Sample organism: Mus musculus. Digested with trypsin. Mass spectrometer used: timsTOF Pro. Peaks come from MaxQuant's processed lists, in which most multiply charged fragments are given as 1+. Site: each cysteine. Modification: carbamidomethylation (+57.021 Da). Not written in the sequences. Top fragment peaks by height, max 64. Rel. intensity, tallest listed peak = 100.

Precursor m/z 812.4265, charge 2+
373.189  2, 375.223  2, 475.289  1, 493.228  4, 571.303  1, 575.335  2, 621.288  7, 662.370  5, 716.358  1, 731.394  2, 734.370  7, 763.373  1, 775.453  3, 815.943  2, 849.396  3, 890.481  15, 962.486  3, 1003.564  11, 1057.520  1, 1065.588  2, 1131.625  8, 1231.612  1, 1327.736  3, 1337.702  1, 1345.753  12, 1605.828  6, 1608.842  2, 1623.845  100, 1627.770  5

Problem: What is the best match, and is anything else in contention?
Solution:
* YDK[+86.0368]QIDLSTVDLK | 0.90

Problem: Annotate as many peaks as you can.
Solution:
- y3, 375.223
- b3, 493.228
- y5, 575.335
- b4, 621.288
- y6, 662.370
- b5-H2O, 716.358
- b5, 734.370
- y7, 775.453
- b6, 849.396
- y8, 890.481
- b7, 962.486
- y9, 1003.564
- y10, 1131.625
- b10-H2O, 1231.612
- y11-H2O, 1327.736
- y11, 1345.753
- precursor, 1623.845

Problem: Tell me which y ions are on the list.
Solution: y3, y5, y6, y7, y8, y9, y10 and y11.

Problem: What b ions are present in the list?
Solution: b3, b4, b5, b6 and b7.